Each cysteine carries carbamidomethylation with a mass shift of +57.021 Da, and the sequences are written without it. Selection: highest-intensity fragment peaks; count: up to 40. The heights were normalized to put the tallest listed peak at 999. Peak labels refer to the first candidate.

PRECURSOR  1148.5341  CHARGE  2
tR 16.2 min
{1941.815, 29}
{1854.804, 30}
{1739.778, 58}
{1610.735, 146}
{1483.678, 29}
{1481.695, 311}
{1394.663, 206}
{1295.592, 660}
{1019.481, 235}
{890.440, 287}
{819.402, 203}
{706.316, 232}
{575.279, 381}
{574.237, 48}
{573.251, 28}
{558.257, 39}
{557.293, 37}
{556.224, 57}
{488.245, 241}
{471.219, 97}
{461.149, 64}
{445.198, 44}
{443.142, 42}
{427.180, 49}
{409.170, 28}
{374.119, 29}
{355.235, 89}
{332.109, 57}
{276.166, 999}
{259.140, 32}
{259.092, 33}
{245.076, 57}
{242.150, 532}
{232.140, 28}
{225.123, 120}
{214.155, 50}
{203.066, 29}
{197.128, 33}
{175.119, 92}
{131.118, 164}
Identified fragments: 175.119 [y1], 276.166 [y2], 488.245 [y4], 575.279 [y5], 706.316 [y6], 819.402 [y7], 890.440 [y8], 1019.481 [y9], 1295.592 [y11], 1394.663 [y12], 1481.695 [y13], 1610.735 [y14], 1739.778 [y15], 1854.804 [y16], 242.150 [b2], 355.235 [b3], 557.293 [b5], 259.140 [y2-NH3], 471.219 [y4-NH3], 225.123 [b2-NH3], 214.155 [a2], 203.066 [SD internal], 245.076 [DE internal], 259.092 [EE internal], 332.109 [SDE internal], 374.119 [DEE internal], 461.149 [SDEE internal]
Candidates, best first:
1) LQLSDEESVFEEALMSPDTR, 0.99
PTMs: none; Intensity explained: 90%; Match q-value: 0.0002

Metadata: Proteins were digested with trypsin. What were the spectra measured on? Orbitrap Fusion Lumos.